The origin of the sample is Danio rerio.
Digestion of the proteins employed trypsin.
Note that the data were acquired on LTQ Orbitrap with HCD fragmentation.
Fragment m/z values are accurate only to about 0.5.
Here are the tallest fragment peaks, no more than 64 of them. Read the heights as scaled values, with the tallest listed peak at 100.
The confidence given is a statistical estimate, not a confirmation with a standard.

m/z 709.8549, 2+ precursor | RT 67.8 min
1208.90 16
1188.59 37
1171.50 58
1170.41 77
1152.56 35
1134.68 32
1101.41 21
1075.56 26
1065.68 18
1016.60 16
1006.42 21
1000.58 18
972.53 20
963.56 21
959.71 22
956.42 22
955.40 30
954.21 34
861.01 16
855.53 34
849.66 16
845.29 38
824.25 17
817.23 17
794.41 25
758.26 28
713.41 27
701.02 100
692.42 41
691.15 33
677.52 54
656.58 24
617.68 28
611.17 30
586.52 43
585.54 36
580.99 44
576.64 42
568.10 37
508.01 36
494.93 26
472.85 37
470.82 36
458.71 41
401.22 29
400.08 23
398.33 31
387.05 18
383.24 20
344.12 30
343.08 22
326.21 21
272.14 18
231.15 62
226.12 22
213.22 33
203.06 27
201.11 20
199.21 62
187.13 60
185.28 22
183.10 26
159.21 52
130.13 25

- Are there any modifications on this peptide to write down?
  No modifications to list.

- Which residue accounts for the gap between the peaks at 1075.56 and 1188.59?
  Measured gap 113.03 versus residue mass 113.08: a match to leucine or isoleucine (L/I).

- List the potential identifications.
  * ETLNDKDGVESVL | secure, 99%

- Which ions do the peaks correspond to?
  701.02	prec-H2O^2
231.15	y2 or b2
1188.59	y11
213.22	y2-H2O or b2-H2O
344.12	b3
203.06	a2
1075.56	y10
326.21	b3-H2O
1101.41	b10
972.53	b9

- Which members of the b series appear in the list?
  b3, b9 and b10.

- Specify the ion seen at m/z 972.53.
  m/z: 972.53 | Ion: b9 | Description: the first 9 residues (ETLNDKDGV), charge 1+

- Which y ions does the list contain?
  y10 and y11.